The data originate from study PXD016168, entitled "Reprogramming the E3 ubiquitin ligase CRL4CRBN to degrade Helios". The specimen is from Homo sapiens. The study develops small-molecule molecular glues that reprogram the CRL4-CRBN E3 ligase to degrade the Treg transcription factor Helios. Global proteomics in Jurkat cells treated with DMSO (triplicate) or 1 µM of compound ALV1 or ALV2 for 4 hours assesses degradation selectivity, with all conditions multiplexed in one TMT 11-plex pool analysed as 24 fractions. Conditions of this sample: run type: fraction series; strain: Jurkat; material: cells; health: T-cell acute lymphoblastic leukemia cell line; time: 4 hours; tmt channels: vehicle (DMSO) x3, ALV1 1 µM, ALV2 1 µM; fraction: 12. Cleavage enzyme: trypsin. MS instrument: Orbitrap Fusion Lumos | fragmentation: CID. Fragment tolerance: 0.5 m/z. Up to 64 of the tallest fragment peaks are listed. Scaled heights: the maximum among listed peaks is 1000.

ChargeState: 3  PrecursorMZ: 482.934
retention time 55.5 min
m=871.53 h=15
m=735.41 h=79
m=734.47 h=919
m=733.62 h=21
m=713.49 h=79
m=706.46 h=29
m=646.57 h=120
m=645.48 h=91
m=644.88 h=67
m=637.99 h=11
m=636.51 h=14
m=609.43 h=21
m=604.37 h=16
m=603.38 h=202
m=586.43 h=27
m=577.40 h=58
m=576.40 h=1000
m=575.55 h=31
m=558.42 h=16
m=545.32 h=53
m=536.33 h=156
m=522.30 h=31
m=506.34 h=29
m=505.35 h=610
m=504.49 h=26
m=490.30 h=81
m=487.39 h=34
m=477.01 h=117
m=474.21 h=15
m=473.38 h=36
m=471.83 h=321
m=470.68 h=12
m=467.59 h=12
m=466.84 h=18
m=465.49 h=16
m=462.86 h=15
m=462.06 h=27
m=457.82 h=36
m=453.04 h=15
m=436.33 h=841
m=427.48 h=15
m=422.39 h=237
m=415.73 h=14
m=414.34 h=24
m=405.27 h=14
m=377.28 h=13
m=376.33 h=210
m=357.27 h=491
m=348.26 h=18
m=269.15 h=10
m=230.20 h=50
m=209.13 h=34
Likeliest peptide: [TMT6plex]-MELMHAEK[TMT6plex]
ID confidence: 0.99
Molecular formula: C57[13C]8H109N13[15N]2O17S2
Cleavages seen: 6 of 7
From protein: U3 small nucleolar RNA-associated protein 6 homolog (UTP6, Q9NYH9)
Measured neutral mass: 1445.780 Da
Residues whose order the peaks leave open: M1-E2
Ion assignments: y1 at 376.33 | y2 at 505.35 | y3 at 576.40 | y4 at 713.49 | y4++ at 357.27 | b2 at 490.30 | b3 at 603.38 | b4 at 734.47 | b5++ at 436.33 | b6++ at 471.83 | b7++ at 536.33 | y2-H2O at 487.39 | parent-H2O+++ at 477.01 | y1 isotope at 377.28 | y2 isotope at 506.34 | y3 isotope at 577.40 | b3 isotope at 604.37 | b4 isotope at 735.41